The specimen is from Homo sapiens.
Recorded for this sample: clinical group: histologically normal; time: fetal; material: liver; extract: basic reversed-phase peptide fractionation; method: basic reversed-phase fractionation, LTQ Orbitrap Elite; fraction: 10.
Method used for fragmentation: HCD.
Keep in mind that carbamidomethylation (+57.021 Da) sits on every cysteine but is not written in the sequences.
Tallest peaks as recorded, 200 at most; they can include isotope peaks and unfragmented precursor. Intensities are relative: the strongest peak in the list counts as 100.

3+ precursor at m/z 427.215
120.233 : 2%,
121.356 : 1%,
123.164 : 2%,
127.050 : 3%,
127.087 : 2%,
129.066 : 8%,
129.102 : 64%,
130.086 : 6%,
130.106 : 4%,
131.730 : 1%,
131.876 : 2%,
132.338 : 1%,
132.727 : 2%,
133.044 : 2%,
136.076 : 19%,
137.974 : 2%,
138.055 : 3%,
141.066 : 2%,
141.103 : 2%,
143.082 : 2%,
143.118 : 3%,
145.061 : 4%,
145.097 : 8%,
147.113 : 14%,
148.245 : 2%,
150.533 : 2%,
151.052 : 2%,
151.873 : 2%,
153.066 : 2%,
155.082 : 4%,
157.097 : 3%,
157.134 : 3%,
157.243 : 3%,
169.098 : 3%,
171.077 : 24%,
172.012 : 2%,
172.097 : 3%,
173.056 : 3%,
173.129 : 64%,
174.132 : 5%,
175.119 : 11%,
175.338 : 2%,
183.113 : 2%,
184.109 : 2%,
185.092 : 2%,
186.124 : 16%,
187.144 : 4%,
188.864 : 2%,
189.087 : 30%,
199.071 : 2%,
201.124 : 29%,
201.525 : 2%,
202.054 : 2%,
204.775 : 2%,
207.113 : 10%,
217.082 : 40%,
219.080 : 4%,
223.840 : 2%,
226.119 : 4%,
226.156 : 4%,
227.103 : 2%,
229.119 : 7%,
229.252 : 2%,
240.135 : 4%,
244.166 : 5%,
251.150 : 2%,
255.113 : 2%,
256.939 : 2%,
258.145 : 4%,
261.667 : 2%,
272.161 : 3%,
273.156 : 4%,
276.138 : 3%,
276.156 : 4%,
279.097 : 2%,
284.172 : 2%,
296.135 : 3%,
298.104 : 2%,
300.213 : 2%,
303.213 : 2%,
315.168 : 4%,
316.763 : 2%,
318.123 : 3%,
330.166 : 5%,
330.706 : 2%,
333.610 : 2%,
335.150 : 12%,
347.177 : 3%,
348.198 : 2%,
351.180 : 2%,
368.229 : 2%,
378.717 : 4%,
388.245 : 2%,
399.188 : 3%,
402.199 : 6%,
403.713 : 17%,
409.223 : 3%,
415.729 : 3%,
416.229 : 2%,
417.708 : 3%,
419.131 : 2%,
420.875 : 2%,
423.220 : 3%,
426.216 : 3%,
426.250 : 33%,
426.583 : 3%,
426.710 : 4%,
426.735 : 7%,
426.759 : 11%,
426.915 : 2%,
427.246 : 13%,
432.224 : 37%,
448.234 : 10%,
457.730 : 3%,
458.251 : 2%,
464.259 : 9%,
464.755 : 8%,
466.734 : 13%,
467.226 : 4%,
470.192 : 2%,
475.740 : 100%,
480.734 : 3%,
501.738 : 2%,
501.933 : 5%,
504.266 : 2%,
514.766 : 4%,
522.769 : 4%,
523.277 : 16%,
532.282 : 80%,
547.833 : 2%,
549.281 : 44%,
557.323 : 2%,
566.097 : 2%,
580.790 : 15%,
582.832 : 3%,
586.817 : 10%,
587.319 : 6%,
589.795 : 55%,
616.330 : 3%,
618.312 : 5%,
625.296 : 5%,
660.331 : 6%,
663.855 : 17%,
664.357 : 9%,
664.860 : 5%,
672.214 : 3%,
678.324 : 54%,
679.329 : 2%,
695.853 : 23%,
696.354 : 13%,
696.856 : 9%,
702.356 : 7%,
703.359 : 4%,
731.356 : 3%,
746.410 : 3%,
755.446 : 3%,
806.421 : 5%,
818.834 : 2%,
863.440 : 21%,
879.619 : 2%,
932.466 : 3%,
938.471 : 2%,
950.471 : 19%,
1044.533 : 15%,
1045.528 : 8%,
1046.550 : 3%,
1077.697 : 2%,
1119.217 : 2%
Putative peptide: TDLSGKETICR
Confidence: 99%
Competing matches: none close
Mods: only the fixed ones | Formula: C51H90N16O20S | Calculated monoisotopic mass: 1278.6238 Da | Share of listed intensity explained: 56% | Backbone bonds with an ion: 10 of 10 | Source protein: Small ribosomal subunit protein uS11 (RPS14, P62263) | Protein's organism: Homo sapiens | Measured neutral mass: 1278.623 Da
Ion assignments: 127.050 [SG-H2O internal], 133.044 [C(cam) immonium], 145.061 [SG internal], 173.129 [LS-CO internal], 174.132 [LS-CO internal isotope], 175.119 [y1], 183.113 [LS-H2O internal], 186.124 [GK internal], 189.087 [a2], 199.071 [b2-H2O], 201.124 [LS internal], 217.082 [b2], 229.119 [DL internal], 240.135 [KE-H2O internal], 258.145 [KE internal], 273.156 [SGK internal], 315.168 [GKE internal], 318.123 [y2-NH3], 330.166 [b3], 335.150 [y2], 399.188 [b4-H2O], 402.199 [SGKE internal], 403.713 [y6^2], 423.220 [y7-H2O^2], 432.224 [y7^2], 448.234 [y3], 466.734 [y8-H2O^2], 467.226 [y8-NH3^2], 475.740 [y8^2], 523.277 [y9-H2O^2], 532.282 [y9^2], 549.281 [y4], 580.790 [y10-H2O^2], 589.795 [y10^2], 678.324 [y5], 679.329 [y5 isotope], 703.359 [a7], 731.356 [b7], 806.421 [y6], 863.440 [y7], 932.466 [y8-H2O], 950.471 [y8]